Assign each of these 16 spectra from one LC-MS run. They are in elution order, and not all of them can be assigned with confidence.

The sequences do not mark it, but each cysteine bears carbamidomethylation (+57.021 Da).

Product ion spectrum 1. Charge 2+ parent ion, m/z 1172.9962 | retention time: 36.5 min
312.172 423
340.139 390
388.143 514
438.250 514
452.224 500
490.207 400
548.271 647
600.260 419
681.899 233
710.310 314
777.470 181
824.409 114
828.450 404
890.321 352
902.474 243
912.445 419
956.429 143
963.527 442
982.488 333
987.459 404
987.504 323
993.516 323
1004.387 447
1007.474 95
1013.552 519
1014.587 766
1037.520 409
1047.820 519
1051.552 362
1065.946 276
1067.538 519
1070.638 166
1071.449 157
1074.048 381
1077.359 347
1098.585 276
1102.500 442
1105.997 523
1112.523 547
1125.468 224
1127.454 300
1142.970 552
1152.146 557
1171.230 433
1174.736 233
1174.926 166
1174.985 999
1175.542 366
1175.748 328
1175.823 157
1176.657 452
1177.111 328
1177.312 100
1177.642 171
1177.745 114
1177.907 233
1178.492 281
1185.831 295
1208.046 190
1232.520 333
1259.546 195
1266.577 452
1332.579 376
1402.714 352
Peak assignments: b4 (452.224) | y5 (548.271) | b12^2+ (710.310) | b9 (1102.500) | b11 (1332.579)
Leading candidate: SHNLDM[Oxidation]IQFTESCSMDQSAK - 0.85; or another sequence or form - 0.15
Molecular formula: C94H149N27O37S3 | From protein: Cathepsin E (CTSE, P14091) | Organism: Homo sapiens | Stretches of unproven order: S1-L4, D5-F9, T10-E11, C13-M15, D16-K20

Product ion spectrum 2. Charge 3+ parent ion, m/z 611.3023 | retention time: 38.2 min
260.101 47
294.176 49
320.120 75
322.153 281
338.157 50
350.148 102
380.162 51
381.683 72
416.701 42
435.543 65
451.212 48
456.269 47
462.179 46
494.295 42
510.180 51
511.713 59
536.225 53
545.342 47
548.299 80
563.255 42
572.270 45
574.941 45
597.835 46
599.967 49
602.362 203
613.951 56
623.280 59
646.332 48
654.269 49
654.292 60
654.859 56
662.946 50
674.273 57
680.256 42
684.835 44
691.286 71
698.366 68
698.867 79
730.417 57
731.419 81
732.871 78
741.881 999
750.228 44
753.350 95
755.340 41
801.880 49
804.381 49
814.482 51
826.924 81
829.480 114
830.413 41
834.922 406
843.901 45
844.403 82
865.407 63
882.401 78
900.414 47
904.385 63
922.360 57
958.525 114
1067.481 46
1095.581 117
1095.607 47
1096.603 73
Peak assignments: a2 (322.153) | b2 (350.148) | y5 (545.342) | y10^2+ (548.299) | y11^2+ (597.835) | y6 (602.362) | y12-NH3^2+ (646.332) | y12^2+ (654.859) | y13^2+ (698.366) | y13^2+ isotope (698.867) | y7 (730.417) | y14-H2O^2+ (732.871) | y14^2+ (741.881) | y8 (829.480) | y15^2+ (834.922) | y9 (958.525) | y10 (1095.581)
Leading candidate: YWSSNVHEVQGAVLSR - 0.99
Molecular formula: C81H122N24O25 | From protein: Oxysterol-binding protein-related protein 7 (OSBPL7, Q9BZF2) | Organism: Homo sapiens | Stretches of unproven order: A12-R16

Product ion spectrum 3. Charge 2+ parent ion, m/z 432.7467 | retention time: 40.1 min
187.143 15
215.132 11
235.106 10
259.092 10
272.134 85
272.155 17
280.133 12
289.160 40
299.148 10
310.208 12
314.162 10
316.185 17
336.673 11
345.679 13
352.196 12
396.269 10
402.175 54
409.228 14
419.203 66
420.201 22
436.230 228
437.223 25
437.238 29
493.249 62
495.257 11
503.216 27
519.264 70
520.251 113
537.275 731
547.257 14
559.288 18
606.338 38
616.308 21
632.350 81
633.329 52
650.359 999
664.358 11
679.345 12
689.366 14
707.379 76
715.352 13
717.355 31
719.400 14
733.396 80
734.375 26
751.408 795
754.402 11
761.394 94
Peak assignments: a2 (187.143) | y2-NH3 (272.134) | y2 (289.160) | b3-H2O (310.208) | internal TLT (316.185) | y3-NH3 (419.203) | y3 (436.230) | y4-H2O (519.264) | y4-NH3 (520.251) | y4 (537.275) | y5-H2O (632.350) | y5-NH3 (633.329) | y5 (650.359) | y6-H2O (733.396) | y6-NH3 (734.375) | y6 (751.408)
Leading candidate: LTLTFNR - 0.95
Molecular formula: C39H65N11O11 | From protein: ATP synthase F(1) complex subunit gamma, mitochondrial (ATP5F1C, P36542) | Organism: Homo sapiens | Stretches of unproven order: N6-R7

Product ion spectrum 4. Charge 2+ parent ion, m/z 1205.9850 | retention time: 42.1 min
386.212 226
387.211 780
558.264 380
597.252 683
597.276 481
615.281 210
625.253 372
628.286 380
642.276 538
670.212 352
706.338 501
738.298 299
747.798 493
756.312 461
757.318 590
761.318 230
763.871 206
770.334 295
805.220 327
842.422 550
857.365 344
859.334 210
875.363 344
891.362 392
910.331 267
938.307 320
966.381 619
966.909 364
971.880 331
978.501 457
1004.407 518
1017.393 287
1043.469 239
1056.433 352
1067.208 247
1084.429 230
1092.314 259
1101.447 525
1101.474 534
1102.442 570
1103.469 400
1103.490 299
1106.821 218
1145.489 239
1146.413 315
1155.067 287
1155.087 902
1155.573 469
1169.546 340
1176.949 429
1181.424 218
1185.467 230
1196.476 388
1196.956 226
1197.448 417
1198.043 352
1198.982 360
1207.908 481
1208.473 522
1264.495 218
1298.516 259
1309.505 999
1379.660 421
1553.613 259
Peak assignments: nothing assigned
Leading candidate: no peptide assigned

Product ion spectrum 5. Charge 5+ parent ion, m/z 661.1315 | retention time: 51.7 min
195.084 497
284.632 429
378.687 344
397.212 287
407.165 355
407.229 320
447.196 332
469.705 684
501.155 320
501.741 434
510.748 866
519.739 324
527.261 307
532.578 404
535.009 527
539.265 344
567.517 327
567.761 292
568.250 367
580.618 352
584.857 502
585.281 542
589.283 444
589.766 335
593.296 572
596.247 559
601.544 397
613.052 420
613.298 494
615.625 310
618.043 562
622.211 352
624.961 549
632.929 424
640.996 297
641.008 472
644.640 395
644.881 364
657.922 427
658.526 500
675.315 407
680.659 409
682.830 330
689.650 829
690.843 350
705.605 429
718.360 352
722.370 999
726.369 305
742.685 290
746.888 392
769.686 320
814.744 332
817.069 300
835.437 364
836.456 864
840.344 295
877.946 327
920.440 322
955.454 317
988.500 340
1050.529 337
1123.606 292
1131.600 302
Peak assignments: y3 (407.229) | b8^2+ (469.705) | b5 (596.247) | b16^3+ (624.961) | b12^2+ (682.830) | b18^3+ (689.650) | y6 (722.370)
Leading candidate: HYTGHQDVVVLDHAYHGHLSSLIDISPYK - 0.90
Molecular formula: C150H221N41O44 | From protein: 5-phosphohydroxy-L-lysine phospho-lyase (PHYKPL, Q8IUZ5) | Organism: Homo sapiens | Stretches of unproven order: H1-H5, Q6-V8, V9-D12, H13-H16, G17-H18, L19-I23, D24-S26, P27-K29

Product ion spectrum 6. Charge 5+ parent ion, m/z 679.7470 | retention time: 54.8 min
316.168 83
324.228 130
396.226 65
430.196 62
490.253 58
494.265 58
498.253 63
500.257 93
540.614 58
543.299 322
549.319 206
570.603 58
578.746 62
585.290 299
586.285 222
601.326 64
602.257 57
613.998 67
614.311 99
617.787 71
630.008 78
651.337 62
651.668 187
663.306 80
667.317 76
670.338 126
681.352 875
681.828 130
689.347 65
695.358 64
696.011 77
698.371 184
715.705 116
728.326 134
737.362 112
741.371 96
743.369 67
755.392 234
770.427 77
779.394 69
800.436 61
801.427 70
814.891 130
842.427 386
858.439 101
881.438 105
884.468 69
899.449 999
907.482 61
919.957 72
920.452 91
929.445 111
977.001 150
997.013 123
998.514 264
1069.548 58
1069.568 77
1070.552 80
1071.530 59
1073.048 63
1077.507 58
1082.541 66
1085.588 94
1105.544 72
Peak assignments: internal PIL (324.228) | y3 (498.253) | y4 (585.290) | b17^3+ (651.337) | y5-NH3 (681.352) | y5 (698.371) | y6 (755.392) | b14^2+ (814.891) | y7 (842.427) | y24^3+ (858.439) | y8-H2O (881.438) | y8 (899.449) | b16^2+ (919.957) | b16^2+ isotope (920.452) | y9 (998.514) | y10 (1069.548) | b20-NH3^2+ (1105.544)
Leading candidate: M[Oxidation]ASQFQIHHLGHPQPILMGSVAVGSGLSWHR - 0.80; or MASQFQIHHLGHPQPILM[Oxidation]GSVAVGSGLSWHR - 0.10
Same sequence; the site is what is uncertain.
From protein: Nucleoporin Nup37 (NUP37, Q8NFH4) | Organism: Homo sapiens

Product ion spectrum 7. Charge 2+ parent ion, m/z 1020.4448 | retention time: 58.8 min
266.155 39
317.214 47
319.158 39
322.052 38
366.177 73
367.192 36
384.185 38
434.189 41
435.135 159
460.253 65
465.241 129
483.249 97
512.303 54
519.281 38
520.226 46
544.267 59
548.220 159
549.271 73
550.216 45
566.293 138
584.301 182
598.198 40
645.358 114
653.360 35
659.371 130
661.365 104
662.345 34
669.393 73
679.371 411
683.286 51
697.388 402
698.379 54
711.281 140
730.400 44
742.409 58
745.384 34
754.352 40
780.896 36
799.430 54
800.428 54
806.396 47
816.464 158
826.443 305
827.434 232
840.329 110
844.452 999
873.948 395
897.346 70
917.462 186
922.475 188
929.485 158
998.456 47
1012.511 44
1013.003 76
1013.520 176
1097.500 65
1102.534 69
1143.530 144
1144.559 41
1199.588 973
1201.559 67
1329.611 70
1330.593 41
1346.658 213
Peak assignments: nothing assigned
Leading candidate: unidentified

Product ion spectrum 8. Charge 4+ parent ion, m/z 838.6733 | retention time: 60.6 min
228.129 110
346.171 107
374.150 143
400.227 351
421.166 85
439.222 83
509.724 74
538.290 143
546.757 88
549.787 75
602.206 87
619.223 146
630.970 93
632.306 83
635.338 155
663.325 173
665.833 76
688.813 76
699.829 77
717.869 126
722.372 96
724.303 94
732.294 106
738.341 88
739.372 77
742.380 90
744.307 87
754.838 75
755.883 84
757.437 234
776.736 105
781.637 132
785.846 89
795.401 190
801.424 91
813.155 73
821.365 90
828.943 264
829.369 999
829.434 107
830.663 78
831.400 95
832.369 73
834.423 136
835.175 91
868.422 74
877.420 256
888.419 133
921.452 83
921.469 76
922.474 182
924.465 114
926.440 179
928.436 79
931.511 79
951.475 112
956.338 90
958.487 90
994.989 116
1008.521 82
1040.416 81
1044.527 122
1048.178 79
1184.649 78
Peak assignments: b3 (374.150) | y3 (400.227) | y7^2+ (439.222) | b18^3+ (663.325) | b13^2+ (755.883) | b21^3+ (776.736) | prec-NH3^4+ (834.423) | y7 (877.420) | y16^2+ (921.469) | b8 (951.475)
Leading candidate: NVCLHLVDAHTHLASYGVVQLFDQPHPQR - 0.90
Molecular formula: C149H227N45O42S | From protein: WD repeat-containing protein 81 (WDR81, Q562E7) | Organism: Homo sapiens | Stretches of unproven order: N1-C3, L4-D8, A9-L13, A14-V18, V19-L21, D23-H26, P27-R29

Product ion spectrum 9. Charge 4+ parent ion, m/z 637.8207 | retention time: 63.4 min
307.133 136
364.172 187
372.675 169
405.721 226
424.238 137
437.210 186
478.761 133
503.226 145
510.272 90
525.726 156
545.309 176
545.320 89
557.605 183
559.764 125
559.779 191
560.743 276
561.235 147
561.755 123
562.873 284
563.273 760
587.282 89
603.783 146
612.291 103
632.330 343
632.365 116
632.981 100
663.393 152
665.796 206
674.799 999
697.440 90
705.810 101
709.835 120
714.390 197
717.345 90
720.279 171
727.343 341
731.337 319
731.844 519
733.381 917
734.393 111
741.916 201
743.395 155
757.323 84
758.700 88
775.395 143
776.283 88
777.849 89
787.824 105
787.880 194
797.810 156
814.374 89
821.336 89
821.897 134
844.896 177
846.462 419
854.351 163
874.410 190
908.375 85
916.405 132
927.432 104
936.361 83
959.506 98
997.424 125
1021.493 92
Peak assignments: y9-H2O^2+ (478.761) | y5 (545.309) | b10^2+ (560.743) | y6 (632.330) | b12-H2O^2+ (665.796) | b12^2+ (674.799) | b6 (720.279) | b13^2+ (731.337) | b13^2+ isotope (731.844) | y7 (733.381) | y14-NH3^2+ (741.916) | b14^2+ (787.880) | y8 (846.462) | b8 (936.361)
Leading candidate: LDGHCHSELAIDIIQITSQAQAK - 0.90
Molecular formula: C108H178N32O37S | From protein: Tumor necrosis factor alpha-induced protein 2 (TNFAIP2, Q03169) | Organism: Homo sapiens | Stretches of unproven order: L1-H6, S7-E8, L9-A10, I11-D12, Q19-K23

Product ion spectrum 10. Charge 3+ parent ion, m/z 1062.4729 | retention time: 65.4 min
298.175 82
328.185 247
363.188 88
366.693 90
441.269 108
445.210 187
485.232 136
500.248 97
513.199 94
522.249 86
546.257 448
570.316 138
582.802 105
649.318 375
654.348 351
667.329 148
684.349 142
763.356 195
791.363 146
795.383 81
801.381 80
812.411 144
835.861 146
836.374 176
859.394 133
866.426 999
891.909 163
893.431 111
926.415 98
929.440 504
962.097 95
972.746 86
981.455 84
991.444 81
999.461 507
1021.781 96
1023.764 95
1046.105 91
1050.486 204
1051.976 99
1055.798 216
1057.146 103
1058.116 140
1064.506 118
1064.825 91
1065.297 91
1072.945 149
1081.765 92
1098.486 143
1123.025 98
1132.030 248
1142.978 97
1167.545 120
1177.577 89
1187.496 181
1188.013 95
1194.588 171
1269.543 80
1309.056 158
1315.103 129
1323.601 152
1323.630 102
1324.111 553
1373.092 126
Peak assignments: b3 (328.185) | b4 (441.269) | internal LENQ (485.232) | b5 (570.316) | y5 (649.318) | b6-NH3 (667.329) | b6 (684.349) | y6 (763.356) | b7-NH3 (795.383) | b7 (812.411) | b15^2+ (891.909) | y7 (926.415) | b18^2+ (1050.486) | y19^2+ (1187.496) | b22-NH3^2+ (1309.056) | y22^2+ (1373.092)
Leading candidate: VDILENQTMDNHMQLGM[Oxidation]ICYNPEFEK - 0.80; or VDILENQTMDNHM[Oxidation]QLGMICYNPEFEK - 0.05; or another sequence or form - 0.15
Same sequence; the site is what is uncertain.
From protein: Glutathione S-transferase Mu 1 (GSTM1, P09488) | Organism: Homo sapiens

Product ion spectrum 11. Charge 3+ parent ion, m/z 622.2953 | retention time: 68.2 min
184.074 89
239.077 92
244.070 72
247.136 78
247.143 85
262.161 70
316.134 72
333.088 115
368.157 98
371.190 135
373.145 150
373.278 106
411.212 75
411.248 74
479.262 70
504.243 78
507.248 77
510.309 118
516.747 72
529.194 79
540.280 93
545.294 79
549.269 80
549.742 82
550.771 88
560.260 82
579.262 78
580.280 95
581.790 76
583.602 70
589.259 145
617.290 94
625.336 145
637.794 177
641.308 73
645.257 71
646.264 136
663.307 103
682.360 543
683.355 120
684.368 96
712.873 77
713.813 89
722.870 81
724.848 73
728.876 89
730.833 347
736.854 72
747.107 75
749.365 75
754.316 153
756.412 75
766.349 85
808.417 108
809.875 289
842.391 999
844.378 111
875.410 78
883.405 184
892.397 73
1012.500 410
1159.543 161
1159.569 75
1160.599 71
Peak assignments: b2 (247.143) | internal CGD (333.088) | y3 (411.248) | y4 (510.309) | y10^2+ (580.280) | y5 (625.336) | y11^2+ (637.794) | y6 (682.360) | y12^2+ (730.833) | y13^2+ (766.349) | y14^2+ (809.875) | y7 (842.391) | y15^2+ (883.405) | b8-H2O (892.397) | y9 (1012.500) | y10 (1159.569)
Leading candidate: VFSAWDFGLCGDVHVR - 0.99
Molecular formula: C85H121N23O23S | From protein: Voltage-gated chloride channel TMC4 (TMC4, Q7Z404) | Organism: Homo sapiens | Stretches of unproven order: G8-L9, H14-R16

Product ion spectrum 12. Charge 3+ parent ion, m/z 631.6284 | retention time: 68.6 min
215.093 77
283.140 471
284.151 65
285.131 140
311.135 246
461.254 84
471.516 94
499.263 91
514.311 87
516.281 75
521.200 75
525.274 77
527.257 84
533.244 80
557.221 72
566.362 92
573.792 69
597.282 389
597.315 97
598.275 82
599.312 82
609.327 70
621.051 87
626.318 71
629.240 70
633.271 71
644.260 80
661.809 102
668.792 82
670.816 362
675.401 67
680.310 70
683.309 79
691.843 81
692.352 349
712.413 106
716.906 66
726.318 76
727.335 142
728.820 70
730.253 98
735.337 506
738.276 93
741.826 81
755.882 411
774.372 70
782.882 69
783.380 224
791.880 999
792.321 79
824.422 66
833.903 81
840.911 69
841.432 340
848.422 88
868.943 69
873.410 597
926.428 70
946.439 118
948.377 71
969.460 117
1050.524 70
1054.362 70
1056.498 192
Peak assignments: a2 (283.140) | internal FH (285.131) | b2 (311.135) | internal LEFH (527.257) | y10^2+ (597.282) | y5 (609.327) | y11-H2O^2+ (661.809) | y11^2+ (670.816) | y12^2+ (735.337) | b12-H2O^2+ (741.826) | y13^2+ (791.880) | y14^2+ (873.410) | y8 (969.460) | y9 (1056.498)
Leading candidate: FYLEFHSSCLESFVK - 0.99
Molecular formula: C89H125N19O25S | From protein: Phosphatidylinositol 3,4,5-trisphosphate 5-phosphatase 1 (INPP5D, Q92835) | Organism: Homo sapiens | Stretches of unproven order: S8-L10, E11-K15

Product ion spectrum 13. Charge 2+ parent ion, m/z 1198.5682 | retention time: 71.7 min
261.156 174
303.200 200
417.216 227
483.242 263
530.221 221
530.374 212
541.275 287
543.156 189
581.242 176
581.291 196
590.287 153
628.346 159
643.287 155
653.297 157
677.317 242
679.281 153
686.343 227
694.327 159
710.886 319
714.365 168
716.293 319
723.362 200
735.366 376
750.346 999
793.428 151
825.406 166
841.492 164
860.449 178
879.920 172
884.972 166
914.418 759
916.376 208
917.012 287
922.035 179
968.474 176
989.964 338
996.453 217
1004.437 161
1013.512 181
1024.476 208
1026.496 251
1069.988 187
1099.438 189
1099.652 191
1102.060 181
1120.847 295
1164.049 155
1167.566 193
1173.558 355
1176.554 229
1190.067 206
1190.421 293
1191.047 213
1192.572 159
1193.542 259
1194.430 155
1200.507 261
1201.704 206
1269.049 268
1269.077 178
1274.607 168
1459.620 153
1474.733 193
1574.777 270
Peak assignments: b2 (261.156) | y5 (653.297) | b7 (694.327) | y6 (750.346) | y18^2+ (996.453) | y8 (1026.496) | y9 (1173.558) | prec-NH3^2+ (1190.067) | y10 (1274.607) | y13 (1574.777)
Leading candidate: FISGSMAGATAQTFIYPMEVM[Oxidation]K - 0.60; or FISGSMAGATAQTFIYPM[Oxidation]EVMK - 0.30
Same sequence; the site is what is uncertain.
From protein: Mitochondrial adenyl nucleotide antiporter SLC25A24 (SLC25A24, Q6NUK1) | Organism: Homo sapiens

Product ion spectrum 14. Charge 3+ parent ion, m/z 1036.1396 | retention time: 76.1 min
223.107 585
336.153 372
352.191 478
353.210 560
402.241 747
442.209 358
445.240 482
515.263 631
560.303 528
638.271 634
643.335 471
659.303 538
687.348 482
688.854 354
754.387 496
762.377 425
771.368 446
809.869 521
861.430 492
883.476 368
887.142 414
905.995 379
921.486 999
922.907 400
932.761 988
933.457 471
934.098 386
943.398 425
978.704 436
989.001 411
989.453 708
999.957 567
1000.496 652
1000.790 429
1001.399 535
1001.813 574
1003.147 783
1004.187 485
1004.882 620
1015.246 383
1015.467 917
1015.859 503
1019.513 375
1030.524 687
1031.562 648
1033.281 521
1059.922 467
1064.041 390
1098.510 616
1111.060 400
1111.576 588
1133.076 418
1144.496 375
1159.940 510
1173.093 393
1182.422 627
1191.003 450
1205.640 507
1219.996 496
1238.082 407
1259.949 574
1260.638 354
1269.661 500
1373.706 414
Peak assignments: y3 (402.241) | y12^2+ (687.348) | y15^2+ (861.430) | y24^3+ (932.761) | b16^2+ (1001.399) | y12 (1373.706)
Leading candidate: M[Oxidation]YPIDFEKDDDSNFHMDFIVAASNLR - 0.50; or MYPIDFEKDDDSNFHM[Oxidation]DFIVAASNLR - 0.10; or another sequence or form - 0.40
Same sequence; the site is what is uncertain.

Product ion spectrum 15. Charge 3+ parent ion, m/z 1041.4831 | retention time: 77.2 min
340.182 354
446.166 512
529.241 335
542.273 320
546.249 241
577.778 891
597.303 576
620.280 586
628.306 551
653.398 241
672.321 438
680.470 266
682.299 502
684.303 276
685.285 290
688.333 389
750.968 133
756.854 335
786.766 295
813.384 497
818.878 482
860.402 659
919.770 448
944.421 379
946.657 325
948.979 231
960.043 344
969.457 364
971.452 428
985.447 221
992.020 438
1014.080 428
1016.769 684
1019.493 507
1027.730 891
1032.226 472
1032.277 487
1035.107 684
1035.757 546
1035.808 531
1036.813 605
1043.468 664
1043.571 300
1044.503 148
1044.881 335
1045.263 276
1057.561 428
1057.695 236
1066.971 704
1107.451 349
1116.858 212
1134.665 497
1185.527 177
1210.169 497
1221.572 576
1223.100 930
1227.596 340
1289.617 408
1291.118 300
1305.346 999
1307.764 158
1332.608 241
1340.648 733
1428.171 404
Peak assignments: b4 (446.166) | y5-NH3 (546.249) | b10^2+ (577.778) | b6 (682.299) | y9 (969.457) | prec-NH3^3+ (1035.808) | y11 (1185.527) | y22^2+ (1289.617) | y12 (1332.608)
Leading candidate: CGDLVHPLVYCPELHFSEFTSAVADMK - 0.90
Molecular formula: C139H208N34O42S3 | From protein: Probable aminopeptidase NPEPL1 (NPEPL1, Q8NDH3) | Organism: Homo sapiens | Stretches of unproven order: C1-L4, P7-Y10, C11-H15, S17-E18, F19-K27

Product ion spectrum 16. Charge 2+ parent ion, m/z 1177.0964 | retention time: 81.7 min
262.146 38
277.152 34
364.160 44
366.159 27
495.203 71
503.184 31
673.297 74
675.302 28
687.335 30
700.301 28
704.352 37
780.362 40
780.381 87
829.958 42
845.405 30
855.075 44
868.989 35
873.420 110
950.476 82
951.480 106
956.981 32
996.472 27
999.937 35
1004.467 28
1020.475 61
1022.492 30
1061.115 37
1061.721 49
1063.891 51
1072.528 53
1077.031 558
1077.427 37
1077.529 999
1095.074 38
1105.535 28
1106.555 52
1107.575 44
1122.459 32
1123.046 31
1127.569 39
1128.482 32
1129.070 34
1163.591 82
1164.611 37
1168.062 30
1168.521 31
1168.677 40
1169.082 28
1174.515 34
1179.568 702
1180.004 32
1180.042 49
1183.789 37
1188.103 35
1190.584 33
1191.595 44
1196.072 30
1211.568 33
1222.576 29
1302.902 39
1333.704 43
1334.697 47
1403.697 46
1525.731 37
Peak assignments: y3 (364.160) | y4 (495.203) | y7 (780.381) | b9 (873.420) | y9 (950.476) | b10 (1020.475) | y22^2+ (1077.031) | y22^2+ isotope (1077.529) | y11 (1106.555) | y23^2+ (1127.569) | y12 (1163.591) | prec-H2O^2+ (1168.062) | b12 (1190.584) | b12 isotope (1191.595) | y14 (1333.704) | y14 isotope (1334.697) | b15 (1403.697)
Leading candidate: VTPGSTCAVFGLGGVGLSVVMGCK - 0.90
Molecular formula: C101H169N27O31S3 | Stretches of unproven order: P3-V9, G11-L12, G14-V15, G16-L17, S18-V20, G22-K24

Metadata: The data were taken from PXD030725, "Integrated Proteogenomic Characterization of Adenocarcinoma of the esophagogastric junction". The analysed material came from Homo sapiens. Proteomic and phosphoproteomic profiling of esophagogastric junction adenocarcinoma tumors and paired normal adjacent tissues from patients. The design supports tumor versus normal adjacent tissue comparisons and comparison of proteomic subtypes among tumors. Conditions of this sample: material: esophagogastric junction tissue. Cleaved with trypsin. Spectra were acquired on autoflex.